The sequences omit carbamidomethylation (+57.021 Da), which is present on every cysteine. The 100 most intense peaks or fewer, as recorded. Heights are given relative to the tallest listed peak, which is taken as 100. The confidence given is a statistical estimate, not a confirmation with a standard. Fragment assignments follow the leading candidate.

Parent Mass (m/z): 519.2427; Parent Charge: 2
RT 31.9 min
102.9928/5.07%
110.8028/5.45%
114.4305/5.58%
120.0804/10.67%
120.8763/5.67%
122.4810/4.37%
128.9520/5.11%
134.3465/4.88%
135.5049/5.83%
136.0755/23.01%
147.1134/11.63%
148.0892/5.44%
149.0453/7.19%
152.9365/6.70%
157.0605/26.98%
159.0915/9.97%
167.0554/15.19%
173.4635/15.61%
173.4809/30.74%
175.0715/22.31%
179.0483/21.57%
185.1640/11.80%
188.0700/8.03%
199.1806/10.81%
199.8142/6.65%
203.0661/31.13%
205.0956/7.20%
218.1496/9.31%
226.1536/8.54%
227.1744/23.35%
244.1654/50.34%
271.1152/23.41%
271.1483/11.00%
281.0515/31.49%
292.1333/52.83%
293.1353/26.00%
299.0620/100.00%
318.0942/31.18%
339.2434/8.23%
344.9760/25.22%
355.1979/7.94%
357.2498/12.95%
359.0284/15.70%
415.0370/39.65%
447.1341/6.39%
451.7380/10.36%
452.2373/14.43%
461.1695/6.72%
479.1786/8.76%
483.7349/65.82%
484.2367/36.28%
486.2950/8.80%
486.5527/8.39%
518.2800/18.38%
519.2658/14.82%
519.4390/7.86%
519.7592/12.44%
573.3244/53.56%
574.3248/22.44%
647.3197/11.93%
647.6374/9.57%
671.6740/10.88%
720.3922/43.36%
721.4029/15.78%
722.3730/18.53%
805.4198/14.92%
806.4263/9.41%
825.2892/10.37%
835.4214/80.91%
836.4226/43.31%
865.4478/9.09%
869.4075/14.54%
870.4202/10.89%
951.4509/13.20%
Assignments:
147.11,y1 +K
244.17,y2 +P
357.25,y3 +L
486.30,y4 +E
573.32,y5 +S
720.39,y6 +F
835.42,y7 +D
203.07,b2 +SD
318.09,b3 +D
226.15,y2-H2O
175.07,a2
479.18,DFSE internal
120.08,Imm-F
574.32,y5 M+1
836.42,y7 M+1
Peptide call: SDDFSELPK (confident)
Modified residues: none
Chemical formula: C45H68N10O18
Theoretical neutral mass: 1036.4713 Da
Mass error: -0.4 ppm
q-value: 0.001
Protein: Translocon gamma subunit Sss1 (sss1, B6JX32)
Organism: Schizosaccharomyces japonicus
Measured neutral mass: 1036.471 Da
Residues the ladder does not order: S1-D2

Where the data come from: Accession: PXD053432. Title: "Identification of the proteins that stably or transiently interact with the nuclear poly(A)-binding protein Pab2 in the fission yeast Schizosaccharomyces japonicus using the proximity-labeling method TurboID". Sample source (organism): Schizosaccharomyces japonicus. The sample: material: vegetative cells; genotype: parental strain (untagged); treatment: no bait (parental control); extract: streptavidin enrichment of biotinylated proteins. Enzyme used for proteolysis: trypsin. Acquisition: HCD on Orbitrap Fusion.